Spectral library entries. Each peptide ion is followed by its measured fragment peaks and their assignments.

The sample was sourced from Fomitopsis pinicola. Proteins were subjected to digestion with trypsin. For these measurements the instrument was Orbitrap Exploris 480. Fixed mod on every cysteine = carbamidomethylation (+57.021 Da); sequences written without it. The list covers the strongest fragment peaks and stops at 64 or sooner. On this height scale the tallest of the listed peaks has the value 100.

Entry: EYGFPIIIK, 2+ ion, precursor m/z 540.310
120.081  86 [immonium F]
121.053  4
121.893  3
130.087  9 [y_1-NH3]
134.170  3
136.075  25 [immonium Y]
142.586  4
147.113  15 [y_1]
177.103  15
183.149  15 [PI-CO internal]
211.144  29 [PI internal]
212.653  4
226.550  100
247.108  25
260.198  14 [y_2]
265.118  30 [a_2]
275.104  15 [b_2-H2O]
324.228  26 [PII internal]
367.177  4
373.282  10 [y_3]
380.973  4
415.237  5 [GFPI internal]
451.199  5
486.365  5 [y_4]
500.321  5
528.321  7
583.416  44 [y_5]
676.508  4
787.514  18 [y_7]
820.428  6 [b_7]
Assignment confidence: 99%